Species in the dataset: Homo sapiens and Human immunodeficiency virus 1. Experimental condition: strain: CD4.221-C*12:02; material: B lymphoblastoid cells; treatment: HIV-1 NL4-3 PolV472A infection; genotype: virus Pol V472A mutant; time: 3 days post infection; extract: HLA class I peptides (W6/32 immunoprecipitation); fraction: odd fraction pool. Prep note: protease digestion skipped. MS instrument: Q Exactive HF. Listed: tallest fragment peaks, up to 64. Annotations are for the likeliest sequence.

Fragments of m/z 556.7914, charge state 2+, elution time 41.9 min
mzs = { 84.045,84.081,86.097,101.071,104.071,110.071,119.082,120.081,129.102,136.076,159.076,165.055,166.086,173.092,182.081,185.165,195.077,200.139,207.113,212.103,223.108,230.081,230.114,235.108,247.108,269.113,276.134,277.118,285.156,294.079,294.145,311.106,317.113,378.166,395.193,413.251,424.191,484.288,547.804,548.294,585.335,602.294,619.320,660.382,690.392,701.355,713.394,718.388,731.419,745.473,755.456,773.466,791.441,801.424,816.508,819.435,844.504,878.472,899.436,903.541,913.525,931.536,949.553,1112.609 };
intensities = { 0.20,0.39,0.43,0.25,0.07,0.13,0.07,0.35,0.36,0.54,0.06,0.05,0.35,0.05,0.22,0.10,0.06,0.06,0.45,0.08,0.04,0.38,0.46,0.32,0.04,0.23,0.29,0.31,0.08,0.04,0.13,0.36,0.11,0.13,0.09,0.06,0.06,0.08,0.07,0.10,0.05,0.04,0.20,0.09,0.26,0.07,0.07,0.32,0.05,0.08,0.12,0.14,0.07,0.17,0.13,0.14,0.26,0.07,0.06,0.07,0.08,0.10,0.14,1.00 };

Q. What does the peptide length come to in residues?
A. Its length is 10 residues.

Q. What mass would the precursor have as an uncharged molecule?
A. Neutral mass = 2 × (m/z − 1.00728) = 1111.568 Da.

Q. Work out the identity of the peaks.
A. y1 at 166.086 | y2 at 294.145 | y3 at 395.193 | y8 at 878.472 | b2 at 235.108 | b6 at 619.320 | b7 at 718.388 | b8 at 819.435 | y2-H2O at 276.134 | y2-NH3 at 277.118 | y3-NH3 at 378.166 | b6-NH3 at 602.294 | b7-NH3 at 701.355 | b8-H2O at 801.424 | a2 at 207.113 | a7 at 690.392 | a8 at 791.441 | int(NAV) at 285.156 | int(KNAV) at 413.251 | Imm-Q-NH3 at 84.045 | Imm-K-NH3 at 84.081 | Imm-Q at 101.071 | Imm-F at 120.081 | Imm-Y at 136.076

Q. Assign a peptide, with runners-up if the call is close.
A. YAAKNAVTQF
Estimated probability: 0.99
Other possibilities: none
Likely co-fragmented peptide: FLRDKIASY (2+), giving y1 at 182.081 | y2 at 269.113 | b5 at 660.382 | b6 at 773.466 | b7 at 844.504 | b8 at 931.536